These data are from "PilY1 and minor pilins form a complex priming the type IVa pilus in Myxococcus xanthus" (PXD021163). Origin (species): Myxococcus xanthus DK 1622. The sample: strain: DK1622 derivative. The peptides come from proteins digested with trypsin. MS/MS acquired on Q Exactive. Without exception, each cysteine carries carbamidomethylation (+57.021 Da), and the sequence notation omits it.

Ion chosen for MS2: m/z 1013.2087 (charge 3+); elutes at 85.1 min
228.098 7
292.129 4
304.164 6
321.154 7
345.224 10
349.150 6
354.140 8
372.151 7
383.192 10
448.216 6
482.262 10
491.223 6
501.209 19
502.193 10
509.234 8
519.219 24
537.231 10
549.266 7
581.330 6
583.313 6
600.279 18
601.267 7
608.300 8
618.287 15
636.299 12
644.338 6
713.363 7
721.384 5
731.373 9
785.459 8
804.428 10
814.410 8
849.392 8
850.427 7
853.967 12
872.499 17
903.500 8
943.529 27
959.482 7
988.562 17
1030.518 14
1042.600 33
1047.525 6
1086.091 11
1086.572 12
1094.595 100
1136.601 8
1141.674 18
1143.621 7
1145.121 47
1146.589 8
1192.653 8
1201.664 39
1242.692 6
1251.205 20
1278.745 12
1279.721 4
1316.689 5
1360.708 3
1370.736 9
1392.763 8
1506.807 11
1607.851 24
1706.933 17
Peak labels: 345.224: y3 | 785.459: y7 | 872.499: y8 | 943.529: y9 | 1042.600: y10 | 1141.674: y11 | 1278.745: y12 | 1392.763: y13 | 1506.807: y14 | 1607.851: y15 | 804.428: y15(2+) | 1706.933: y16 | 853.967: y16(2+) | 903.500: y17(2+) | 988.562: y19(2+) | 1094.595: y21(2+) | 1145.121: y22(2+) | 1201.664: y23(2+) | 1251.205: y24(2+) | 537.231: b6 | 636.299: b7 | 850.427: b9 | 1086.091: y21-17(2+) | 1136.601: y22-17(2+) | 1192.653: y23-18(2+) | 1242.692: y24-17(2+) | 228.098: b3-18 | 372.151: b5-18 | 519.219: b6-18 | 618.287: b7-18 | 731.373: b8-18 | 509.234: a6 | 608.300: a7 | 292.129: internal SGF | 304.164: internal GFV | 349.150: internal GSGF | 383.192: internal PDGL | 482.262: internal PDGLV | 581.330: internal PDGLVV
Proposed sequence: STGSGFVLTPDGLVVTNNHVVASAQQIAVR (prob. 0.99)
Mods: none
Chemical formula: C132H217N39O43
Explained intensity: 75%
Cleavages seen: 17 of 29
From protein: Periplasmic serine protease, DO/DeqQ family (MXAN_4330, Q1D4B9)
Protein positions: 106-135
Observed mass: 3036.604 Da
Residues whose order the peaks leave open: S1-F6, P10-D11, G12-L13, A24-I27, A28-R30